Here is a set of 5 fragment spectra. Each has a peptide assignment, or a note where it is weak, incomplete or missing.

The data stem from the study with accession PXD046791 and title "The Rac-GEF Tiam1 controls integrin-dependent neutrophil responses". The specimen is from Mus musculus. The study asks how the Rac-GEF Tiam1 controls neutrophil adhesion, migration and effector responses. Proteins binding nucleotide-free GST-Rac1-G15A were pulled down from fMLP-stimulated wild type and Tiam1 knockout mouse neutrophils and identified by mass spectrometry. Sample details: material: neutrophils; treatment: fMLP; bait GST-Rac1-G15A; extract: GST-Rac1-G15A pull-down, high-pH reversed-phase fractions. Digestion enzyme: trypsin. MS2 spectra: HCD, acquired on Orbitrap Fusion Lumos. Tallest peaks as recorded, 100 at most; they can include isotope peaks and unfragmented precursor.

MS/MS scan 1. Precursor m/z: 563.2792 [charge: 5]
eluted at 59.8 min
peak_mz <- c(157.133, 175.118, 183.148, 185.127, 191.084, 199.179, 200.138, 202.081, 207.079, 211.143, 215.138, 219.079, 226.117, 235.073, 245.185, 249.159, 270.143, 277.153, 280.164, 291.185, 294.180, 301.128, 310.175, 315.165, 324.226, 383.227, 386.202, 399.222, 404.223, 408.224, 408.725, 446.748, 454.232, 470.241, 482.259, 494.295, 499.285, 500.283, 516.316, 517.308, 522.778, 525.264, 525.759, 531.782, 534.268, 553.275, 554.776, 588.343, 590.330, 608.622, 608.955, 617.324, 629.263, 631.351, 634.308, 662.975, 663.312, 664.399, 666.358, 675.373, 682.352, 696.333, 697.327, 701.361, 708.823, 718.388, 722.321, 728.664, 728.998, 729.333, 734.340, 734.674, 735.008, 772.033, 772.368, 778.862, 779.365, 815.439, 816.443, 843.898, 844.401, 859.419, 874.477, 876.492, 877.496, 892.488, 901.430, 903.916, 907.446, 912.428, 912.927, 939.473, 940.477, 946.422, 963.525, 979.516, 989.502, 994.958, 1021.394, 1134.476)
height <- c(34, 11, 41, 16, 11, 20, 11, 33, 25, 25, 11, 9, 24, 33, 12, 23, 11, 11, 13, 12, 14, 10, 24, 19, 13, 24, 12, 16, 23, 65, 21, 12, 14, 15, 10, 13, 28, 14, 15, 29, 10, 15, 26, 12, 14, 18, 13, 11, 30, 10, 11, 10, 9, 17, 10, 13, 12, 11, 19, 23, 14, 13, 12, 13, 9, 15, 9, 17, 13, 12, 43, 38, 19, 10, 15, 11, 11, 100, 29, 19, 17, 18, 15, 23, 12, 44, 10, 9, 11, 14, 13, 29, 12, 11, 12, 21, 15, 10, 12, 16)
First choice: ALSNLIDVYHNYS(fo)NIQGNHHALYK
Confidence: likely, 80%
Fragment matches: 157.133 is a2; 185.127 is b2; 310.175 is y2; 315.165 is internal LSN; 386.202 is b4; 470.241 is y8++; 482.259 is b5-NH3; 494.295 is y4; 499.285 is b5; 525.759 is y9-NH3++; 534.268 is y9++; 608.622 is y15+++; 608.955 is y15+++ isotope; 631.351 is y5; 662.975 is y16+++; 663.312 is y16+++ isotope; 734.340 is y18+++; 734.674 is y18+++ isotope; 735.008 is y18+++ 2nd isotope; 772.033 is y19+++; 772.368 is y19+++ isotope; 843.898 is y14++; 844.401 is y14++ isotope; 903.916 is y15-NH3++; 912.428 is y15++; 912.927 is y15++ isotope; 939.473 is y8; 940.477 is y8 isotope

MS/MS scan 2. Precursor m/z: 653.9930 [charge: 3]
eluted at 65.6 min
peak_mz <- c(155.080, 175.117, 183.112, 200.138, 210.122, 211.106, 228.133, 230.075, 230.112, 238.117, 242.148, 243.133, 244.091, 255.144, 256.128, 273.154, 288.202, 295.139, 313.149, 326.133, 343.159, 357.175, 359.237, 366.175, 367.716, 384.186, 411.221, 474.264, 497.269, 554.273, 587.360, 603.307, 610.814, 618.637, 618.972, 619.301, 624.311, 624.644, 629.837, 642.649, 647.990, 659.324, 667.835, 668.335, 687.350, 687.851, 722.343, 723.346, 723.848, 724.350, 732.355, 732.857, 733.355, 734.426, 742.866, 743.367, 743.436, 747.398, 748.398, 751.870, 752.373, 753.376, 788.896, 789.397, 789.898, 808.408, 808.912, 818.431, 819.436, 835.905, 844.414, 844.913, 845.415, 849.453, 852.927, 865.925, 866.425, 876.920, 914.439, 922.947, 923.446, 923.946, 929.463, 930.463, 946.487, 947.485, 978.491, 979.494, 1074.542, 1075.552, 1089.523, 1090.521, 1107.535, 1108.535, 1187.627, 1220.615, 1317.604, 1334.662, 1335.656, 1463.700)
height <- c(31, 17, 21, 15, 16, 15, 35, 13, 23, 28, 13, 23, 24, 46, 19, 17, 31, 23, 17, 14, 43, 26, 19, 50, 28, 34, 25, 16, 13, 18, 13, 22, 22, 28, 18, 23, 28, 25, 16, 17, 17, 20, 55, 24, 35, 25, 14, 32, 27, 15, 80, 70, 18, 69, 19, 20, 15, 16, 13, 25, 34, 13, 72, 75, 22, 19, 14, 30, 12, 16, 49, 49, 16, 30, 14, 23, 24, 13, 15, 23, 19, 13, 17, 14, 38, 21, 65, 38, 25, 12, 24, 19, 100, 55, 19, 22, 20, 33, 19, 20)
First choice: (+26)-AGTQIENIEEDFRNGLK
Confidence: probable, 85%
Explained intensity: 60%
Fragment matches: 155.080 is b2; 228.133 is a3; 230.112 is internal TQ; 238.117 is b3-H2O; 242.148 is internal QI; 243.133 is internal IE; 244.091 is internal EN; 256.128 is b3; 357.175 is internal IEN; 366.175 is b4-H2O; 367.716 is y6++; 384.186 is b4; 497.269 is b5; 554.273 is y9++; 587.360 is y5; 610.814 is y10++; 647.990 is precursor-H2O+++; 659.324 is y11-NH3++; 667.835 is y11++; 668.335 is y11++ isotope; 722.343 is b7-H2O; 723.346 is y12-H2O++; 723.848 is y12-H2O++ isotope; 724.350 is y12-H2O++ 2nd isotope; 732.355 is y12++; 732.857 is y12++ isotope; 733.355 is y12++ 2nd isotope; 734.426 is y6; 788.896 is y13++; 789.397 is y13++ isotope; 789.898 is y13++ 2nd isotope; 844.414 is y14-NH3++; 844.913 is y14-NH3++ isotope; 845.415 is y14-NH3++ 2nd isotope; 849.453 is y7; 852.927 is y14++; 922.947 is y16-H2O++; 923.446 is y16-H2O++ isotope; 923.946 is y16-H2O++ 2nd isotope; 978.491 is y8; 979.494 is y8 isotope; 1089.523 is y9-H2O; 1090.521 is y9-H2O isotope; 1107.535 is y9; 1108.535 is y9 isotope; 1220.615 is y10; 1334.662 is y11; 1335.656 is y11 isotope; 1463.700 is y12

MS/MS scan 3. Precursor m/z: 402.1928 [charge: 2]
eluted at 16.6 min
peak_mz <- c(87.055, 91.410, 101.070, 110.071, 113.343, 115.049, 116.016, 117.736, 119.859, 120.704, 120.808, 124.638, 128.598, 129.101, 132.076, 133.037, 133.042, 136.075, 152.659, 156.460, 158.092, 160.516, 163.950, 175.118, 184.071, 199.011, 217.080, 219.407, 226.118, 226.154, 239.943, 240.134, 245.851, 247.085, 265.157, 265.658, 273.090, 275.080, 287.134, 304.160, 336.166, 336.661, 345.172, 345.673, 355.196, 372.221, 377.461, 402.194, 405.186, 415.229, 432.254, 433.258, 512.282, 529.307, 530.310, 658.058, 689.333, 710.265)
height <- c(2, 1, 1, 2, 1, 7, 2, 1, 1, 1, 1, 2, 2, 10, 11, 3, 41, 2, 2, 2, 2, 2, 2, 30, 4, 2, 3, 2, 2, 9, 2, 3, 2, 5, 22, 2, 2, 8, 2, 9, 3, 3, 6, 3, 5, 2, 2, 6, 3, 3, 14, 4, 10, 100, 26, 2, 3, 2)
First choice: GGC(cam)PKER
Confidence: confident, 98%
Explained intensity: 79%
From protein: Glutathione S-transferase class-mu 26 kDa isozyme (P08515)
Termini: one end was not made by the enzyme
Fragment matches: 87.055 is a2; 115.049 is b2; 133.042 is imm(C(cam)); 158.092 is y1-NH3; 175.118 is y1; 226.154 is internal PK; 247.085 is a3; 265.157 is y4++; 265.658 is y4++ isotope; 275.080 is b3; 287.134 is y2-NH3; 304.160 is y2; 336.166 is y5-H2O++; 336.661 is y5-NH3++; 345.172 is y5++; 345.673 is y5++ isotope; 355.196 is internal PKE; 402.194 is precursor++; 415.229 is y3-NH3; 432.254 is y3; 433.258 is y3 isotope; 512.282 is y4-NH3; 529.307 is y4; 530.310 is y4 isotope; 689.333 is y5

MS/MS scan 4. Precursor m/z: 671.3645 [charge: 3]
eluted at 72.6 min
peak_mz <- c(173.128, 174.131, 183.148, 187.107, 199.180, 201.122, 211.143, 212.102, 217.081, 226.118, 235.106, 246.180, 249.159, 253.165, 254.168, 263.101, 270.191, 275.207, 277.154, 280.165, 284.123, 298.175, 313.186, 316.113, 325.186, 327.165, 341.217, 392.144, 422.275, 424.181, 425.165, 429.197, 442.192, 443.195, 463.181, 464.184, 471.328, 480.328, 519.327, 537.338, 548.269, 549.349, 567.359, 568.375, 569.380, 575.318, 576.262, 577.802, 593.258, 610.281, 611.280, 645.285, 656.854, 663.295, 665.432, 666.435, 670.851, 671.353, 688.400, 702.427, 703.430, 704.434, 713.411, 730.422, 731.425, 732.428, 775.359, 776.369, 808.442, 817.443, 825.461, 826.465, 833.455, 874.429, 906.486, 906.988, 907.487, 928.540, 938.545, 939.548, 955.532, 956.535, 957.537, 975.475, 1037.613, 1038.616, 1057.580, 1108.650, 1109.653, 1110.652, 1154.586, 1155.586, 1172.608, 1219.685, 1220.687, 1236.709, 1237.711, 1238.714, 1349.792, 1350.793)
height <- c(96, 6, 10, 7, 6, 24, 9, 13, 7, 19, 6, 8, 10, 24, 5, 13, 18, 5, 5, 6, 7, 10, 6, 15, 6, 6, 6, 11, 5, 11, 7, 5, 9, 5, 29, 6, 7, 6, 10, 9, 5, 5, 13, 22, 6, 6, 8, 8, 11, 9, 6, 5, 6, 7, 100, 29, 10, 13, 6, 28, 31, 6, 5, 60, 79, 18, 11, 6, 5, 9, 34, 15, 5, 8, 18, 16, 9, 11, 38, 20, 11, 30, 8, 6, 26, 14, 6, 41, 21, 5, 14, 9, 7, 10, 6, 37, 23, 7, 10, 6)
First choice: TVFDEAIQAVLC(cam)PPPVKK
Confidence: likely, 75%
Fragment matches: 173.128 is a2; 174.131 is a2 isotope; 201.122 is b2; 275.207 is y2; 313.186 is internal AIQ; 316.113 is internal DEA; 392.144 is internal FDE; 422.275 is internal PPVK; 429.197 is internal DEAI; 463.181 is internal FDEA; 464.184 is internal FDEA isotope; 471.328 is y4; 519.327 is internal PPPVK; 568.375 is y5; 569.380 is y5 isotope; 645.285 is b6-H2O; 663.295 is b6; 665.432 is y6; 666.435 is y6 isotope; 808.442 is y7-NH3; 825.461 is y7; 826.465 is y7 isotope; 906.486 is y16++; 906.988 is y16++ isotope; 907.487 is y16++ 2nd isotope; 938.545 is y8; 939.548 is y8 isotope; 975.475 is b9; 1037.613 is y9; 1038.616 is y9 isotope; 1108.650 is y10; 1109.653 is y10 isotope; 1110.652 is y10 2nd isotope; 1219.685 is y11-NH3; 1220.687 is y11-NH3 isotope; 1236.709 is y11; 1237.711 is y11 isotope; 1238.714 is y11 2nd isotope; 1349.792 is y12; 1350.793 is y12 isotope

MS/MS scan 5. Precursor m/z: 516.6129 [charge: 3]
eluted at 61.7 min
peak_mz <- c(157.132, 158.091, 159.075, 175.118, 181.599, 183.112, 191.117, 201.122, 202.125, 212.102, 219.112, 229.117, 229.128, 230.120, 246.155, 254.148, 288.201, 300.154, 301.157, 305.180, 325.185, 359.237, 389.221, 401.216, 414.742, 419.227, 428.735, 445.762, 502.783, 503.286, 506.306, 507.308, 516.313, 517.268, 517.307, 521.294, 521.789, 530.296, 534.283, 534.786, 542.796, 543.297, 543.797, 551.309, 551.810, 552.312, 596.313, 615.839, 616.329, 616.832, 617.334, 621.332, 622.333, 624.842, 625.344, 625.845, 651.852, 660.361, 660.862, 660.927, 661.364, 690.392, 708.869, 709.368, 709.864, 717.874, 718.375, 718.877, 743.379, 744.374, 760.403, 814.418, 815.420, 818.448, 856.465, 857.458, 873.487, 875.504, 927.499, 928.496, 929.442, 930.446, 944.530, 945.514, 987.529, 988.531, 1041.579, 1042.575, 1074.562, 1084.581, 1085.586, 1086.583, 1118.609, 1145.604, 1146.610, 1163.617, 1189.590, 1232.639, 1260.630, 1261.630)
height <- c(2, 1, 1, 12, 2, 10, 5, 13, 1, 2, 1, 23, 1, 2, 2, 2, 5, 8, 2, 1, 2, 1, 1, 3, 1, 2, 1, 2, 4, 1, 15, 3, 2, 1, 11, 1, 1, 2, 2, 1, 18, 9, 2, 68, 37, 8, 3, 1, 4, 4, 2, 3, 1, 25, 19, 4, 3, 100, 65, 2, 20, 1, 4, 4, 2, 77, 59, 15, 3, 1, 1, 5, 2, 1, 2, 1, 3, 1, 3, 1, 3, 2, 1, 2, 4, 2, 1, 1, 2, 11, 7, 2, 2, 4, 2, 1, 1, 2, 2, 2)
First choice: LDAFPNLRDFLAR
Confidence: confident, 99%
Explained intensity: 87%
Termini: one end was not made by the enzyme
Fragment matches: 158.091 is y1-NH3; 175.118 is y1; 191.117 is internal AF-CO; 201.122 is a2; 202.125 is a2 isotope; 212.102 is internal PN; 219.112 is internal AF; 229.117 is b2; 229.128 is y2-NH3; 230.120 is b2 isotope; 246.155 is y2; 300.154 is b3; 301.157 is b3 isotope; 325.185 is internal PNL; 359.237 is y3; 389.221 is y6++; 445.762 is y7++; 502.783 is y8++; 503.286 is y8++ isotope; 506.306 is y4; 507.308 is y4 isotope; 542.796 is y9-NH3++; 543.297 is y9-NH3++ isotope; 543.797 is y9-NH3++ 2nd isotope; 551.309 is y9++; 551.810 is y9++ isotope; 552.312 is y9++ 2nd isotope; 596.313 is internal PNLRD; 615.839 is y10-H2O++; 616.329 is y10-NH3++; 616.832 is y10-NH3++ isotope; 617.334 is y10-NH3++ 2nd isotope; 621.332 is y5; 622.333 is y5 isotope; 624.842 is y10++; 625.344 is y10++ isotope; 625.845 is y10++ 2nd isotope; 660.361 is y11++; 660.862 is y11++ isotope; 661.364 is y11++ 2nd isotope; 708.869 is y12-H2O++; 709.368 is y12-H2O++ isotope; 709.864 is y12-H2O++ 2nd isotope; 717.874 is y12++; 718.375 is y12++ isotope; 718.877 is y12++ 2nd isotope; 743.379 is internal PNLRDF; 760.403 is y6-NH3; 873.487 is y7-NH3; 927.499 is b8; 928.496 is b8 isotope; 987.529 is y8-NH3; 988.531 is y8-NH3 isotope; 1084.581 is y9-NH3; 1085.586 is y9-NH3 isotope; 1086.583 is y9-NH3 2nd isotope; 1189.590 is b10